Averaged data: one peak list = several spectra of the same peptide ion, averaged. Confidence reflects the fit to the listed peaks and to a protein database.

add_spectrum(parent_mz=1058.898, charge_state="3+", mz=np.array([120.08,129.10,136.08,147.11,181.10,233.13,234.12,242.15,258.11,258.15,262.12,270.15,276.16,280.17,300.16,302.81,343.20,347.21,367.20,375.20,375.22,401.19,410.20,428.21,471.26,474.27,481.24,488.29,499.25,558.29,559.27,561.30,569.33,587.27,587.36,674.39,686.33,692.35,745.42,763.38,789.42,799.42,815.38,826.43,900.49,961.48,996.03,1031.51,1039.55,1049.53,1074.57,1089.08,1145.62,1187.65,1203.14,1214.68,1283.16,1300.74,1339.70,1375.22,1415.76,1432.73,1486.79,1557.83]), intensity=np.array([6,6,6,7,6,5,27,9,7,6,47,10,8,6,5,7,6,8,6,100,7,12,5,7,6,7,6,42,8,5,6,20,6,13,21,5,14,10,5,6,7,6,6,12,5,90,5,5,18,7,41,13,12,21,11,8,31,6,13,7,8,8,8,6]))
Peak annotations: 147.11 (y1 +K); 276.16 (y2 +E); 375.22 (y3 +V); 561.30 (y4 +W); 692.35 (y5 +M); 763.38 (y6 +A); 961.48 (y8 +PT); 481.24 (y8^2); 1074.57 (y9 +L); 1187.65 (y10 +I); 1300.74 (y11 +L); 1415.76 (y12 +D); 1486.79 (y13 +A); 1557.83 (y14 +A); 262.12 (b2 +NF); 375.20 (b3 +I); 488.29 (b4 +I); 587.36 (b5 +V); 674.39 (b6 +S); 789.42 (b7 +D); 1049.53 (b9 +PY); 129.10 (y1-H2O); 258.15 (y2-H2O); 471.26 (b4-NH3); 1031.51 (b9-H2O); 234.12 (a2); 347.21 (a3); 258.11 (int AAD); 270.15 (int PTA); 300.16 (int ADL); 343.20 (int SALA); 401.19 (int PTAM); 558.29 (int PYPTV); 569.33 (int PTVSAL); 587.27 (int PTAMW); 686.33 (int PTAMWV); 120.08 (immonium F); 136.08 (immonium Y)
Peptide candidates:
1. NFIIVSDPYPTVSALAADLILPTAMWVEK | 99%
Modified residues: none | Chemical formula: C149H232N32O42S | Explained intensity: 73% | Bonds covered: 20 of 28 | Organism: Escherichia coli | Order not fixed by the main ion series: N1-F2, P8-Y9, P10-L15, P22-T23

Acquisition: Organism: Escherichia coli. Ion dissociation was performed by HCD.